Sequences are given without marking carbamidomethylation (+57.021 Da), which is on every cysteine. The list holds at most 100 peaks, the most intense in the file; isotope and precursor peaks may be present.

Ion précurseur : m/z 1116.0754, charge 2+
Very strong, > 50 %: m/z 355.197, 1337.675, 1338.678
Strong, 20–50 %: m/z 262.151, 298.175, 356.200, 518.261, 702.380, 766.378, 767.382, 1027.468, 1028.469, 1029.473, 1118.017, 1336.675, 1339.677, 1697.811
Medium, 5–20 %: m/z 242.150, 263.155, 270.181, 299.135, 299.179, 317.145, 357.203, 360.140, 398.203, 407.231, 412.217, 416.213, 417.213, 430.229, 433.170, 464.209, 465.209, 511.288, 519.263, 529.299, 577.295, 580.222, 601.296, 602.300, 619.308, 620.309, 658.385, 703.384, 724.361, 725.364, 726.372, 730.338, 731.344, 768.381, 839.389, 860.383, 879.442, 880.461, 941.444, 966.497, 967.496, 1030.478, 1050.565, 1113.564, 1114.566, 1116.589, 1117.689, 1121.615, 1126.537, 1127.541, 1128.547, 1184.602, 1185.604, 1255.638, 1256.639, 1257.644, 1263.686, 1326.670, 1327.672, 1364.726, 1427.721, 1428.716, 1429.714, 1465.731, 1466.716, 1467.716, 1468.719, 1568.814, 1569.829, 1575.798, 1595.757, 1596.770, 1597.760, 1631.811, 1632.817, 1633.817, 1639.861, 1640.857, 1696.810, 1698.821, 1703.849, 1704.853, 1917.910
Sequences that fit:
1. LSSAAVAGFTAAAFSLPFDM[Oxidation]LK | fairly confident, 90%
PTMs: oxidation on M20 | Theoretical neutral mass: 2230.1344 Da | Error: +0.8 ppm | Share of listed intensity explained: 15% | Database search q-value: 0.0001 | Measured neutral mass: 2230.136 Da | Stretches of unproven order: L1-A5, G8-F9, S15-L16, P17-D19, M20-K22
Peak identities:
* 407.231 = y3
* 766.378 = y6
* 966.497 = y8
* 1113.564 = y9
* 1184.602 = y10
* 1255.638 = y11
* 1326.670 = y12
* 1427.721 = y13
* 1631.811 = y15
* 430.229 = b5
* 529.299 = b6
* 702.380 = y6-CH4SO
* 412.217 = b5-H2O
* 511.288 = b6-H2O
* 703.384 = y6-CH4SO M+1
* 767.382 = y6 M+1
* 768.381 = y6 M+2
* 967.496 = y8 M+1
* 1185.604 = y10 M+1

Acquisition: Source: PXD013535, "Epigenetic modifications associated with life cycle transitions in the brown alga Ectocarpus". Taxonomy: Ectocarpus siliculosus. Sample details: strain: Ec32; material: histones from isolated nuclei; extract: acid-extracted histones, SDS-PAGE gel band, protease digest. The proteins had been digested by trypsin. Data were collected with HCD fragmentation on Q Exactive HF-X.